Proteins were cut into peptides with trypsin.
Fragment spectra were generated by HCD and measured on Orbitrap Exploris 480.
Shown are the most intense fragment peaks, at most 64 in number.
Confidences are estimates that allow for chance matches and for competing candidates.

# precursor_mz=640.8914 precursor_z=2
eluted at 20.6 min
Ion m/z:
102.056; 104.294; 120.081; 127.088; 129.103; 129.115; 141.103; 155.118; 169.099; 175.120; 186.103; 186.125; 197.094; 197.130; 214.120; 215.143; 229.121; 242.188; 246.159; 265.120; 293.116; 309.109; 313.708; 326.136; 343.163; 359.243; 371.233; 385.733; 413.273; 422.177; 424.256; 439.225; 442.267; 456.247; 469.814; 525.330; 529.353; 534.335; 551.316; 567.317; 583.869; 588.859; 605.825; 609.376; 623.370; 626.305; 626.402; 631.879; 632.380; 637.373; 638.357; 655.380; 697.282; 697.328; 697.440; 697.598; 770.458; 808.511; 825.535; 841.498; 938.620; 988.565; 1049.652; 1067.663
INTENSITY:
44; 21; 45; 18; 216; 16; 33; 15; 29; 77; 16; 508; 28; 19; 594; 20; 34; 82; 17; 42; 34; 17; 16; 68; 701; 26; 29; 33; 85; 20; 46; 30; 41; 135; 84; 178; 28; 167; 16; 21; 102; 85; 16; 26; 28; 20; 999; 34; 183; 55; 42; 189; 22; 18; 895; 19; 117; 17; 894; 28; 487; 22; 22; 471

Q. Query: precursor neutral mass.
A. 1279.768 Da. Working: subtract the proton mass 1.00728 from the m/z, then multiply by 2.

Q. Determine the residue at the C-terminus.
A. Arginine, written R.

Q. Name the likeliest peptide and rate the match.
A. NVEIKAPGIIAR (confidence 99%)

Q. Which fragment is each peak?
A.
* 102.056 = immonium E
* 129.115 = immonium R
* 141.103 = internal AP-CO
* 169.099 = internal AP
* 175.120 = y1
* 186.125 = a2
* 197.094 = b2-NH3
* 214.120 = b2
* 229.121 = internal VE
* 242.188 = internal IK
* 246.159 = y2
* 313.708 = y6 2+
* 326.136 = b3-NH3
* 343.163 = b3
* 359.243 = y3
* 371.233 = internal EIK
* 413.273 = y8 2+
* 439.225 = b4-NH3
* 442.267 = internal EIKA
* 456.247 = b4
* 469.814 = y9 2+
* 525.330 = y10-H2O 2+
* 529.353 = y5
* 534.335 = y10 2+
* 567.317 = b5-NH3
* 583.869 = y11 2+
* 609.376 = y6-NH3
* 626.402 = y6
* 632.380 = precursor-NH3 2+
* 637.373 = b6-H2O
* 638.357 = b6-NH3
* 655.380 = b6
* 697.440 = y7
* 808.511 = y8-NH3
* 825.535 = y8
* 938.620 = y9
* 1049.652 = y10-H2O
* 1067.663 = y10